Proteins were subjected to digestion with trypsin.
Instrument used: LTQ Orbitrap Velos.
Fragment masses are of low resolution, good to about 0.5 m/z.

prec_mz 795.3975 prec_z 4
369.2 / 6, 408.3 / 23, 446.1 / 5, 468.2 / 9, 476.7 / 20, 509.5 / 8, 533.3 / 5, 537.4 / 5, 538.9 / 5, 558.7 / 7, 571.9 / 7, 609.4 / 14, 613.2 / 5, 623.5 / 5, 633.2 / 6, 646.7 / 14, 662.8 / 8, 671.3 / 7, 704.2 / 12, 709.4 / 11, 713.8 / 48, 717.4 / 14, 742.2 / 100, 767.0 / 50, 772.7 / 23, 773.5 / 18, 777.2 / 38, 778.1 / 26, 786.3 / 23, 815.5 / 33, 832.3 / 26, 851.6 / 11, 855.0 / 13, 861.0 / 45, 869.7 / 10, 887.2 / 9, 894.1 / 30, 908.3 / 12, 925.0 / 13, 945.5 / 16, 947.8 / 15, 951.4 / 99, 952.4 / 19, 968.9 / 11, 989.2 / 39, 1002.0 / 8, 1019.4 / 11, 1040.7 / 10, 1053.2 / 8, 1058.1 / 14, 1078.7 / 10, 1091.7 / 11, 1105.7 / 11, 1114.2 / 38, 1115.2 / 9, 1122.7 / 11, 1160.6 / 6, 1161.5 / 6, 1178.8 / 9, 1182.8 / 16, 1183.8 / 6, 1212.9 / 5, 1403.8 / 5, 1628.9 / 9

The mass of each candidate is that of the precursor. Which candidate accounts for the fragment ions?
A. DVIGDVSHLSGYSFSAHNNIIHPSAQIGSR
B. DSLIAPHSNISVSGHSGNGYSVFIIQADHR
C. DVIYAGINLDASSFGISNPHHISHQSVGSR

Candidate A: DVIGDVSHLSGYSFSAHNNIIHPSAQIGSR.

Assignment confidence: 99%
Interpreted peaks: 951.4 is y27+++, 861.0 is y24+++, 989.2 is y28+++, 1114.2 is b21++, 815.5 is y8, 894.1 is y25+++, 408.3 is y8++, 786.3 is y22+++, 772.7 is y14++, 476.7 is y9++, 1182.8 is b22++, 925.0 is y17++, 704.2 is y13++, 968.9 is y18++, 851.6 is y16++, 1078.7 is y20++, 1178.8 is y11 or y22++, 887.2 is b17++, 1161.5 is y11-NH3, 1160.6 is y11-H2O, 538.9 is y15+++